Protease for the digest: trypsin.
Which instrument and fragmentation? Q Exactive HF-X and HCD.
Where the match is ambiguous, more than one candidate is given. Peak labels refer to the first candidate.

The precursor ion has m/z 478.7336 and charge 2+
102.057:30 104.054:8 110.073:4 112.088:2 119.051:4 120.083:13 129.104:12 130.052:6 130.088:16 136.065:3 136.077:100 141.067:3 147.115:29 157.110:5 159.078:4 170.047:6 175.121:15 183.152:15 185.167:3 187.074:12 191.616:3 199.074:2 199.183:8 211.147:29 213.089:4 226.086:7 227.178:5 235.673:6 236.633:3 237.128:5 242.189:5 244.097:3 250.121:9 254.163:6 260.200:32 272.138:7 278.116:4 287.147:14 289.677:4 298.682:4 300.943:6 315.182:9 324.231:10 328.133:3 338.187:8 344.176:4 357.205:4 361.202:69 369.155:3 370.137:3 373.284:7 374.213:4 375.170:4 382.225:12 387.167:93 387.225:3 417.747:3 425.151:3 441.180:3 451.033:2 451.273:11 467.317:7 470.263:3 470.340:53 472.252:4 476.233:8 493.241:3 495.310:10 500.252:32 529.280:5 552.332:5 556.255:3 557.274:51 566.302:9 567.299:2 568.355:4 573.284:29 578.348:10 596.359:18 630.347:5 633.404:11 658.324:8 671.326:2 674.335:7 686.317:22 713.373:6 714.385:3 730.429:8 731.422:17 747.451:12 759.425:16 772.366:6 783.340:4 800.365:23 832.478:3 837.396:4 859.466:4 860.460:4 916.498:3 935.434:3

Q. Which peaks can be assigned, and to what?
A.
ion	m/z
a1	102.057
R-NH3 immonium	112.088
F immonium	120.083
Y immonium	136.077
y1-H2O	157.110
y1	175.121
b2-H2O	226.086
b2	244.097
y2	338.187
y3	451.273
y4	566.302
y5	713.373

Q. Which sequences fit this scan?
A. ENFDLYR
Chance of being right: 0.99
Apparently also in the isolation window: RPQLTYTPDWR (3+), giving b2 254.163, y2 361.202, b3 382.225, y3 476.233, b4 495.310, y4 573.284, b5 596.359, y5 674.335, b6 759.425, y6 837.396